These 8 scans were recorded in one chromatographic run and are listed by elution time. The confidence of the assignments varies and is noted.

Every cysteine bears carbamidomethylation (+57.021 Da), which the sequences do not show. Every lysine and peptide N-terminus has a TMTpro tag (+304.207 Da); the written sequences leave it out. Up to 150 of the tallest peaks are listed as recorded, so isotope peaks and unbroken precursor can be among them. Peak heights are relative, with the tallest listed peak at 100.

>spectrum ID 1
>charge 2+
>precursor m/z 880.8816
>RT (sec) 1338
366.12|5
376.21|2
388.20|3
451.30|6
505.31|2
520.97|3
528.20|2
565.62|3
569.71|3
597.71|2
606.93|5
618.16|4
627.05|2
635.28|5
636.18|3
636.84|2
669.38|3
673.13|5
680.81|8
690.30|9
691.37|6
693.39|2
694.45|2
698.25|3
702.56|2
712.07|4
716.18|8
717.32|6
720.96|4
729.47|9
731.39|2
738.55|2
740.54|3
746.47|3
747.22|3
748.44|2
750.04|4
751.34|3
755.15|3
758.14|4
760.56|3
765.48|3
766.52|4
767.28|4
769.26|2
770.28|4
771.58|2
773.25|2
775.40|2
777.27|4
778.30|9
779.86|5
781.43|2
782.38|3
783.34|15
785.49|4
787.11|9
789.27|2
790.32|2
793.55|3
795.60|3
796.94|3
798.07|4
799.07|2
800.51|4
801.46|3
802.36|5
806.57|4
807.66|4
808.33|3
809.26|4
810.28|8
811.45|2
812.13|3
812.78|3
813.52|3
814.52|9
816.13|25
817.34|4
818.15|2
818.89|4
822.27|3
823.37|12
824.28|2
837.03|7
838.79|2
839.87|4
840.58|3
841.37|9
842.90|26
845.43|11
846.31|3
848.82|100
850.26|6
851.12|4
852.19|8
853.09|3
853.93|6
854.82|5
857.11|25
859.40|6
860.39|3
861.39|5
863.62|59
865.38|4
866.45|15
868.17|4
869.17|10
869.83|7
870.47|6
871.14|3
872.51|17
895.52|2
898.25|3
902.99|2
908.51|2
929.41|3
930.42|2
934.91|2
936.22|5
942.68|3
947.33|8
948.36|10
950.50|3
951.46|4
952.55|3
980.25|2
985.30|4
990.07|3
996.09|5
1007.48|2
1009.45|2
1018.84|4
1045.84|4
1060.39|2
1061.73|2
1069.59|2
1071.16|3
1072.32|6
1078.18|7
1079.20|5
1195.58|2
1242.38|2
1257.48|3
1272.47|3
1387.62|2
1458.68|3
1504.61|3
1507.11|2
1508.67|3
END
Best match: AEGGASS(+79.97)TPEDADGI (prob. 0.55); or AEGGASST(+79.97)PEDADGI (prob. 0.20); or AEGGAS(+79.97)STPEDADGI (prob. 0.15)
Source protein: Ring finger protein 113A2 (Rnf113a2, Q14B01); Protein positions: 323-337
Annotated peaks (top candidate): b1 = 376.21, b2 = 505.31, b5 = 690.30

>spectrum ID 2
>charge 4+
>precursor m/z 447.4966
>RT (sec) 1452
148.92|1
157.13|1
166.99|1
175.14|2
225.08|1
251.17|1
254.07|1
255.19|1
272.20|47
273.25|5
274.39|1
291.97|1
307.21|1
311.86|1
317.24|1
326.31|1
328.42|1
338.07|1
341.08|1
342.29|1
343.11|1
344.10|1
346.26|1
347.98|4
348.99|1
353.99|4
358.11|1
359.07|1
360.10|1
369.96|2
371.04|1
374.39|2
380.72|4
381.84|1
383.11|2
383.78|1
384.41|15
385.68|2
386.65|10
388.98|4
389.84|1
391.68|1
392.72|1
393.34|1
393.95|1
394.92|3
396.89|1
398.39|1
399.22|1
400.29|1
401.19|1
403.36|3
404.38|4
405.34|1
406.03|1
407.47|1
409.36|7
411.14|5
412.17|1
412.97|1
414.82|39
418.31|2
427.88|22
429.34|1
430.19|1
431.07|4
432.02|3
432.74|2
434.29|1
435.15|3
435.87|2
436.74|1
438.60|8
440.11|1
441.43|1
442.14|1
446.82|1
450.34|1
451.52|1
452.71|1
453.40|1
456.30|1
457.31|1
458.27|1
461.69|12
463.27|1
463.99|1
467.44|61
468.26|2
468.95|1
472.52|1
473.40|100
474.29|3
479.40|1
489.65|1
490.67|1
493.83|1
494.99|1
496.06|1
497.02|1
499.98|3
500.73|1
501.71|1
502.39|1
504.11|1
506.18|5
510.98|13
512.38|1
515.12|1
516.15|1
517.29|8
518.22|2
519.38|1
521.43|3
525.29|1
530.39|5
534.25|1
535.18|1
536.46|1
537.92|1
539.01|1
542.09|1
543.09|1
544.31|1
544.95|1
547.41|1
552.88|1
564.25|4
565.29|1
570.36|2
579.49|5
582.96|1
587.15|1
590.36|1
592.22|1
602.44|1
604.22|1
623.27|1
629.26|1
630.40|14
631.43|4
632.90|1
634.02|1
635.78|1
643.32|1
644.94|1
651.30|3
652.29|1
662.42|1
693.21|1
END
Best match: VLLHSPGRPSS(+79.97)PR (prob. 0.95); or VLLHSPGRPS(+79.97)SPR (prob. 0.05)
Source protein: PDZ and LIM domain protein 2 (Pdlim2, Q8R1G6); Protein positions: 195-207
Annotated peaks (top candidate): y1 = 175.14, y2 = 272.20, y8++ = 467.44, y9++ = 510.98, y10++ = 579.49, y10+++ = 386.65, b1 = 404.38, b2 = 517.29, b3 = 630.40, b4++ = 384.41, b5++ = 427.88, y9-H3PO4++ = 461.69, y10-H3PO4++ = 530.39, b11-H3PO4+++ = 473.40, b1 M+1 = 405.34, b2 M+1 = 518.22

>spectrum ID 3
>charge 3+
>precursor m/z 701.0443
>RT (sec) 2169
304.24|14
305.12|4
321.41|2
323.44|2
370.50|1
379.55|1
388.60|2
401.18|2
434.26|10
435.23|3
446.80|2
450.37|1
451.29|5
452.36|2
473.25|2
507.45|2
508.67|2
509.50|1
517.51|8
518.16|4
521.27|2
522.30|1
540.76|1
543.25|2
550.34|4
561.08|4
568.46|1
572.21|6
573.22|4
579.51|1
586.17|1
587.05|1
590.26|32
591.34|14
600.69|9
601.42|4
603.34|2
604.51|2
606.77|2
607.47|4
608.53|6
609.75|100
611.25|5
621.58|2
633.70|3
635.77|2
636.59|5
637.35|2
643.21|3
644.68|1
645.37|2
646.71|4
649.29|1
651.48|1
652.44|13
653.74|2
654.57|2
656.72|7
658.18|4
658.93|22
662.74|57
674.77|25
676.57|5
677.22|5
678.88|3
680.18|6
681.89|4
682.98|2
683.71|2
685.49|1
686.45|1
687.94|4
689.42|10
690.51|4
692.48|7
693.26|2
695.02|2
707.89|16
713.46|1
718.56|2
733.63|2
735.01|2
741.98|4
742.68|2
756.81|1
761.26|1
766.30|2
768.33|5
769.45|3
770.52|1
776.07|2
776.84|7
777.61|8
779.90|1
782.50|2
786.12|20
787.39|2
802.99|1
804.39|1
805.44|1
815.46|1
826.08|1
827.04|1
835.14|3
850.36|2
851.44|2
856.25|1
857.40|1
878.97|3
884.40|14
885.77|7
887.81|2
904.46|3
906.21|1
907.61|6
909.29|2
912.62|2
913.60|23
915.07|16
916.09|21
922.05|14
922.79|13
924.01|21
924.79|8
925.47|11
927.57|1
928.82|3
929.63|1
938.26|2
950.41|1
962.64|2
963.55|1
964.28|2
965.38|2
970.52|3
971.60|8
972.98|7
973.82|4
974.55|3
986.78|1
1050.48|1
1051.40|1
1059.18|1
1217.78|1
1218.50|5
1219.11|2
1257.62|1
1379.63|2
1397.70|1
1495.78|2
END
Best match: ESS(+79.97)PVPSPTLDRK (prob. 0.85); or ES(+79.97)SPVPSPTLDRK (prob. 0.10)
Source protein: Spectrin beta chain, non-erythrocytic 1 (Sptbn1, Q62261); Protein positions: 2162-2174
Annotated peaks (top candidate): y1 = 451.29, y2 = 607.47, y2++ = 304.24, y6++ = 517.51, y7++ = 561.08, y8++ = 609.75, y9++ = 658.93, y10++ = 707.89, b1 = 434.26, b5 = 884.40, y11-H3PO4++ = 741.98, b3-H3PO4 = 590.26, b7-H3PO4 = 970.52, b12-H3PO4++ = 776.84, y8-H2O++ or y8-NH3++ = 600.69, b1 M+1 = 435.23, y1 M+1 = 452.36, b3-H3PO4 M+1 = 591.34

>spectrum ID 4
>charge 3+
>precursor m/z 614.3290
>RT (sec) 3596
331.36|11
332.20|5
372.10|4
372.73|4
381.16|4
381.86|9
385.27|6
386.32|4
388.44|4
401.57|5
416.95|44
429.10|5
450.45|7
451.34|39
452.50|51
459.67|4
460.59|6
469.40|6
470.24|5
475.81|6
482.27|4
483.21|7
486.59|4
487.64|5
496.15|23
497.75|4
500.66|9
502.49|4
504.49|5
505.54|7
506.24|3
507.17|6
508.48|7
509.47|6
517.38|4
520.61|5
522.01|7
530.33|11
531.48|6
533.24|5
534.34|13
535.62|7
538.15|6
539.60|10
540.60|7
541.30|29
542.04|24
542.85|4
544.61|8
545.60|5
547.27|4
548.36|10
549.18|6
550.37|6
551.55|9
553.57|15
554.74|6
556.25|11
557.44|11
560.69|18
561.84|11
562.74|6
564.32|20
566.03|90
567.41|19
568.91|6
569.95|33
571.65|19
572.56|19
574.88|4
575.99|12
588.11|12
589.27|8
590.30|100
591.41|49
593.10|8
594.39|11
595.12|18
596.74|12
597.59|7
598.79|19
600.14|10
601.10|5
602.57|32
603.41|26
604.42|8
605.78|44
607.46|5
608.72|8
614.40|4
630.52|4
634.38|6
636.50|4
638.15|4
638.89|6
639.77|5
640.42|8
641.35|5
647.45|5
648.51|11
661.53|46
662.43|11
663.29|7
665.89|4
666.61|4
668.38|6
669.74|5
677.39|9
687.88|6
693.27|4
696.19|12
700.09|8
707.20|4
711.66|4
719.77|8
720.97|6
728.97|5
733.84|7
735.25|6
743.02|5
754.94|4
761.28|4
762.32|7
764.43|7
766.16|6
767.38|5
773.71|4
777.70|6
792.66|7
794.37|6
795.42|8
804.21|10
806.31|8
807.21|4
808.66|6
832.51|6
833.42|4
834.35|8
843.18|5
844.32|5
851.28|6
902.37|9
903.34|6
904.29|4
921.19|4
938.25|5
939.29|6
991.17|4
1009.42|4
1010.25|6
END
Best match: IETIAASSTPT(+79.97)PIR (prob. 0.75); or IETIAASST(+79.97)PTPIR (prob. 0.10); or IETIAASS(+79.97)TPTPIR (prob. 0.05)
Source protein: Arf-GAP with GTPase, ANK repeat and PH domain-containing protein 3 (Agap3, Q8VHH5); Protein positions: 351-364
Annotated peaks (top candidate): y3 = 385.27, y4 = 566.03, y6 = 764.43, b5 = 832.51, b6++ = 452.50, b8++ = 539.60, b9++ = 590.30, y12-H3PO4++ = 598.79, b7++ or y9-H2O++ = 496.15, y4-H2O or y11-H3PO4++ = 548.36, b5 M+1 = 833.42

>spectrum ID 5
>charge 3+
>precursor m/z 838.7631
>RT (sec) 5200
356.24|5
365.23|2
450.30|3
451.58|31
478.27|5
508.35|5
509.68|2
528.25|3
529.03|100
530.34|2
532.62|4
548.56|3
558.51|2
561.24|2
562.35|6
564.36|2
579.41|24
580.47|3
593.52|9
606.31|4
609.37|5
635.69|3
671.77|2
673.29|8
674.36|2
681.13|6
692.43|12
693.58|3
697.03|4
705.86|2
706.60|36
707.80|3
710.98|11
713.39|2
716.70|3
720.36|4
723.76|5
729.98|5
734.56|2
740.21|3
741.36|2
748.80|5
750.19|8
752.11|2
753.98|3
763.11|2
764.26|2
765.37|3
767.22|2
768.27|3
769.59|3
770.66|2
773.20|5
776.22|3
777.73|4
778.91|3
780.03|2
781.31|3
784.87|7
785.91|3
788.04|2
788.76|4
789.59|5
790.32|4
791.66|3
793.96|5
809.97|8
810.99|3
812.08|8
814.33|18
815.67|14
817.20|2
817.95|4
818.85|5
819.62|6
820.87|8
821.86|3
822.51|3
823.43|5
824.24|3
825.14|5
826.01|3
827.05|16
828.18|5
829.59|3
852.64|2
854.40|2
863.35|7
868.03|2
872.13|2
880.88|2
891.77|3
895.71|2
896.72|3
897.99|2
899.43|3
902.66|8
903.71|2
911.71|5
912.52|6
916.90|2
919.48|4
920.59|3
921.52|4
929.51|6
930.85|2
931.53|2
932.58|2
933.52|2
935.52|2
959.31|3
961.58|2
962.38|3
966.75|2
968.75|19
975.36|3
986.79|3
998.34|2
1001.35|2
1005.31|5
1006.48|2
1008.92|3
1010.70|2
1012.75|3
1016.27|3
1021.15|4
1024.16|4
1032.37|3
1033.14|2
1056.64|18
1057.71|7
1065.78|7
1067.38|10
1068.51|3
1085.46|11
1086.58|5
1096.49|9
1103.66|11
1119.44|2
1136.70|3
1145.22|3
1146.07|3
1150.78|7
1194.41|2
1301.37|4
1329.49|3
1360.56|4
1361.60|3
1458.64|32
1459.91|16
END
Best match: GVS(+79.97)WDSSPEEPGPLLQK (prob. 0.80); or GVSWDSS(+79.97)PEEPGPLLQK (prob. 0.10); or GVSWDS(+79.97)SPEEPGPLLQK (prob. 0.10)
Source protein: Inositol 1,4,5-triphosphate receptor associated 1 (Irag1, Q9WUX5); Protein positions: 380-396
Annotated peaks (top candidate): y1 = 451.58, y2 = 579.41, y3 = 692.43, y5 = 902.66, y7 = 1056.64, y7++ = 529.03, y8++ = 593.52, y10++ = 706.60, y11++ = 750.19, b4 = 814.33, b5 = 929.51, b7 = 1103.66, b9 = 1329.49, b10 = 1458.64, b15++ = 968.75, b3-H3PO4 = 530.34, b7-H2O = 1085.46, y2 M+1 = 580.47, y3 M+1 = 693.58, y5 M+1 = 903.71, y7 M+1 = 1057.71, b7-H2O M+1 = 1086.58

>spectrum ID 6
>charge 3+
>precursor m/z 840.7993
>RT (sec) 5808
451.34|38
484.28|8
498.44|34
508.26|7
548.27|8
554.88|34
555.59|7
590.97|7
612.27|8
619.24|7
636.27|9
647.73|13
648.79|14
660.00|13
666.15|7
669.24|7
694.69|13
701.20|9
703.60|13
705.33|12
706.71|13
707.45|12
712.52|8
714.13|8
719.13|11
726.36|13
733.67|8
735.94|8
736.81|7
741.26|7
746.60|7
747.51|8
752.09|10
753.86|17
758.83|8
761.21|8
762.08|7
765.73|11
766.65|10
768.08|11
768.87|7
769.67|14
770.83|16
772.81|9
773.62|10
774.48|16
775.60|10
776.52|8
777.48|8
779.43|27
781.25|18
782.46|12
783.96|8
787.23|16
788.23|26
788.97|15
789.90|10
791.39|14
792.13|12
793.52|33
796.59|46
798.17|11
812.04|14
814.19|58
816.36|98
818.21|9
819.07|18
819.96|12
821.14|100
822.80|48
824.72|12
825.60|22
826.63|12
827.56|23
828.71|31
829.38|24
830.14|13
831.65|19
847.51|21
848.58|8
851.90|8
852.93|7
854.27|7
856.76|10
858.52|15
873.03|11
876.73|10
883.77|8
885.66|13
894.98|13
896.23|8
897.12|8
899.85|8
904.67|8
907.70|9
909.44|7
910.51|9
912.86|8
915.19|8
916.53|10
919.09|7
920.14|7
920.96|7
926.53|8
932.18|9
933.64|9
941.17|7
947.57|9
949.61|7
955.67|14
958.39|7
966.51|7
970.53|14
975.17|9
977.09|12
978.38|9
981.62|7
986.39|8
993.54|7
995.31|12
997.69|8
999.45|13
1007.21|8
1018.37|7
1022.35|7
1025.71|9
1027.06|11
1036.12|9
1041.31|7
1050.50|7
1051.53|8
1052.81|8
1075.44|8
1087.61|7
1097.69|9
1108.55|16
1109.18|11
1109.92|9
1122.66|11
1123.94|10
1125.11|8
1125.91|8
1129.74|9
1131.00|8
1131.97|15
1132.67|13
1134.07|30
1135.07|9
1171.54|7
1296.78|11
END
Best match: LGINGVHLPLSTS(+79.97)PNQGK (prob. 0.60)
Annotated peaks: y1 = 451.34, y2 = 508.26, y3 = 636.27, y5 = 847.51, b6 = 858.52, b7++ = 498.44, b8 = 1108.55, b8++ = 554.88, b10++ = 660.00, b11++ = 703.60, b16++ = 1007.21, y6-H3PO4 = 916.53, b13-H2O++ = 828.71, y5 M+1 = 848.58

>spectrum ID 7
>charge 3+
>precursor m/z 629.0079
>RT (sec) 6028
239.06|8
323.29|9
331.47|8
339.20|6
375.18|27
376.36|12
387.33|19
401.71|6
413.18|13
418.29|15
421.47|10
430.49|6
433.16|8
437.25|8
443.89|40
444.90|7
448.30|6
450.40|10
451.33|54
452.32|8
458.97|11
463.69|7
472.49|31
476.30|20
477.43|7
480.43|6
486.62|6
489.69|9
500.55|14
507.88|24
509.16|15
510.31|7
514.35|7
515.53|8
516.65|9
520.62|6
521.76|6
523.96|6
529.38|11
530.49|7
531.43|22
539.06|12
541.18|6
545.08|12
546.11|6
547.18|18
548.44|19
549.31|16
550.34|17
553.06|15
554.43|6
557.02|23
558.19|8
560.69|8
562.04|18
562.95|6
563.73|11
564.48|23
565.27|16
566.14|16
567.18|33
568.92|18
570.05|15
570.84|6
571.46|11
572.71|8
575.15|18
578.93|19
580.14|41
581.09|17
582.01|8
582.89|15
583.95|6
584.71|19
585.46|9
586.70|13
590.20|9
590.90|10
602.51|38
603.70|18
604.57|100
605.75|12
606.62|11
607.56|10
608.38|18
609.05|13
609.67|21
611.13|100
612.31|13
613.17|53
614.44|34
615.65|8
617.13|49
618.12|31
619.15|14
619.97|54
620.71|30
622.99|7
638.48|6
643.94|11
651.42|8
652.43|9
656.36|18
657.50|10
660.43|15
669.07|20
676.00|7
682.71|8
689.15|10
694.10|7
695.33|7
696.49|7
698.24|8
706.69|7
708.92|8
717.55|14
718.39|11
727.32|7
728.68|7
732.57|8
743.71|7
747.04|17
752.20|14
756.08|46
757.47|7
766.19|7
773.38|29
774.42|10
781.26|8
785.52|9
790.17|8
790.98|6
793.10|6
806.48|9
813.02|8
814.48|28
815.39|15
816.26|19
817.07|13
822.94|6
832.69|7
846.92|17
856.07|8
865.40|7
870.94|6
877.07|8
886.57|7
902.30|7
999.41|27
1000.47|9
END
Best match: LLQNLLS(+79.97)TS(+79.97)K (prob. 0.80); or LLQNLLST(+79.97)S(+79.97)K (prob. 0.10); or LLQNLLS(+79.97)T(+79.97)SK (prob. 0.10)
Source protein: Olfactory receptor (Or12d12, Q920Z0); Protein positions: 79-88
Annotated peaks (top candidate): y1 = 451.33, y5 = 999.41, b1 = 418.29, b2 = 531.43, b4 = 773.38, b5 = 886.57, b5++ = 443.89, b8-H3PO4++ = 585.46, b6++ or y5++ = 500.55, y1 M+1 = 452.32, b4 M+1 = 774.42, y5 M+1 = 1000.47

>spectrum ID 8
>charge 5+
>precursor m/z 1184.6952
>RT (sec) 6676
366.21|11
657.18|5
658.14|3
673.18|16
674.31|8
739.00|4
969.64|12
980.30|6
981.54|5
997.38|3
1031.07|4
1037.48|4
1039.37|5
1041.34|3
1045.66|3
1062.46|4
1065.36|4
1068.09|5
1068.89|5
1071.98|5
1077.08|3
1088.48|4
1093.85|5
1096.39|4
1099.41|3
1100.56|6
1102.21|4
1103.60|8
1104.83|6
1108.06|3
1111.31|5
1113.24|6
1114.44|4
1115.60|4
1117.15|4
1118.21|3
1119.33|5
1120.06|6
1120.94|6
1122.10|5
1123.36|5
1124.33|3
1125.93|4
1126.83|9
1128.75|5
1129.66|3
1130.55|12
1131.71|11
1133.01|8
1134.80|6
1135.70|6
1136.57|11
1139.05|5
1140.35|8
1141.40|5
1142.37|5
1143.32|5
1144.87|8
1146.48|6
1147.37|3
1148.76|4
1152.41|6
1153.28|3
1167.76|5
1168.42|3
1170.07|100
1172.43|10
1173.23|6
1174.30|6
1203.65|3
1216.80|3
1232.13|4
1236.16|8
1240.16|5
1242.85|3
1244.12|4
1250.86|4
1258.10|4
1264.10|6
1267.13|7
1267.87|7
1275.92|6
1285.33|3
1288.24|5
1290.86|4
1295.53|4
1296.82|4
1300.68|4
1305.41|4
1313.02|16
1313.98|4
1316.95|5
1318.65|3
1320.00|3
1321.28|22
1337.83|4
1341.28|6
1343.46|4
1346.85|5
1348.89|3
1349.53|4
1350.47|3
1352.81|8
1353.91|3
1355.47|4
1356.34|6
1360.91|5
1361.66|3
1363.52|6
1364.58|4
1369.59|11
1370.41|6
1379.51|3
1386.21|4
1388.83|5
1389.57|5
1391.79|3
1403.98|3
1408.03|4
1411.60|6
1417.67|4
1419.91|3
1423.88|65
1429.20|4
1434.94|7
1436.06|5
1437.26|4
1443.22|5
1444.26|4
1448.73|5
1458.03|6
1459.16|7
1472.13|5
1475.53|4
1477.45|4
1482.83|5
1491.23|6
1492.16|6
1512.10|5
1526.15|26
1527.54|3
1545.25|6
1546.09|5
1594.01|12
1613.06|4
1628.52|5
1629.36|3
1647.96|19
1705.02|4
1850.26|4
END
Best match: no confident match

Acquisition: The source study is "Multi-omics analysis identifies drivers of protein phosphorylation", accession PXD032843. The sample derives from Mus musculus. Experimental condition: strain: Collaborative Cross strains (mixed in multiplex); material: kidney; treatment: fasted 6 hours; extract: Fe-NTA phosphopeptide enrichment; multiplexed samples: male and female mice of 58 Collaborative Cross strains plus pooled reference. Proteolytic enzyme: trypsin. Fragmentation used: CID. Fragment masses are of low resolution, good to about 0.5 m/z.